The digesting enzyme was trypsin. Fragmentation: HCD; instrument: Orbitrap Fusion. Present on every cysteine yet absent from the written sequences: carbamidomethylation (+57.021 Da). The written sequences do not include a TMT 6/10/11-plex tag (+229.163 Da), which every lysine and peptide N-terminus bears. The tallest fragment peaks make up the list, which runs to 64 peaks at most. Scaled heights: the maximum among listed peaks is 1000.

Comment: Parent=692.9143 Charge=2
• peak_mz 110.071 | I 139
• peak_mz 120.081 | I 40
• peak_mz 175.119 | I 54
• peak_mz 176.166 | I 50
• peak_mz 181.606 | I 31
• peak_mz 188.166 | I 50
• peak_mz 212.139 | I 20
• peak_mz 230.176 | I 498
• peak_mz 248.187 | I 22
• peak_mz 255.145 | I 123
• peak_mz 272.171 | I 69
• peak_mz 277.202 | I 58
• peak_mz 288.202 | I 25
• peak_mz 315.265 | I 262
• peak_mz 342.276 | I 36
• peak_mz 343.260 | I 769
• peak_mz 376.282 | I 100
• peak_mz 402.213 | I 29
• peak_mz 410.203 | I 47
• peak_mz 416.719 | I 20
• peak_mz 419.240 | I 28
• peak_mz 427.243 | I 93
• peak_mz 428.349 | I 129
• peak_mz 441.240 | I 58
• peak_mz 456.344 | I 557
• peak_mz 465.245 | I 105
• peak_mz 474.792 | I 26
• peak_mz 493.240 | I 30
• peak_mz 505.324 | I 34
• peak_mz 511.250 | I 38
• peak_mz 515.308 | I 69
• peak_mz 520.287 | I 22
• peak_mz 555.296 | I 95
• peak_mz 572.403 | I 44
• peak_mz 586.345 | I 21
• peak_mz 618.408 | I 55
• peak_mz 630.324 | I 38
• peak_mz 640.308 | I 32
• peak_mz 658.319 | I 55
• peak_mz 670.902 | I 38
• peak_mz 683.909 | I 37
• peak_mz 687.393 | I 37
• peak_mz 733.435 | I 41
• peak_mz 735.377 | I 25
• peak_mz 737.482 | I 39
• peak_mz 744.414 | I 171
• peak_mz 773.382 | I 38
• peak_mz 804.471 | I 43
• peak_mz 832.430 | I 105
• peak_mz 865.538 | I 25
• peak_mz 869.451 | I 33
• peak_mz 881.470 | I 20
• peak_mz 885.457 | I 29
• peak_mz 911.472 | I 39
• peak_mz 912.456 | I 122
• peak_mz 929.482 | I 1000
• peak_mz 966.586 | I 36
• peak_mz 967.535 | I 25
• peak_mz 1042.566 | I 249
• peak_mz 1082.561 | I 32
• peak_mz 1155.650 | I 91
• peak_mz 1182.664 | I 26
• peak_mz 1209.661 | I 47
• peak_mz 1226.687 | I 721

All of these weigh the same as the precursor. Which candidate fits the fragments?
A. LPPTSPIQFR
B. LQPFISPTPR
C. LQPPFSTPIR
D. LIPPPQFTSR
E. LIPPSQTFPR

Answer: E
Per candidate, the matched b and y ions number 3 for A, 4 for B, 4 for C, 9 for D and 13 for E.

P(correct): 99%
Annotation: y1 = 175.119, y2 = 272.171, y3 = 419.240, y4 = 520.287, y6 = 735.377, y7 = 832.430, y7²⁺ = 416.719, y8 = 929.482, y8²⁺ = 465.245, y9 = 1042.566, b5 = 737.482, b6 = 865.538, b7 = 966.586, y2-NH3 = 255.145, y3-NH3 = 402.213, y8-H2O = 911.472, y8-NH3 = 912.456, precursor-H2O²⁺ = 683.909, internal-PPSQ = 410.203, internal-PPSQT = 511.250, internal-PPSQTF = 658.319, imm(F) = 120.081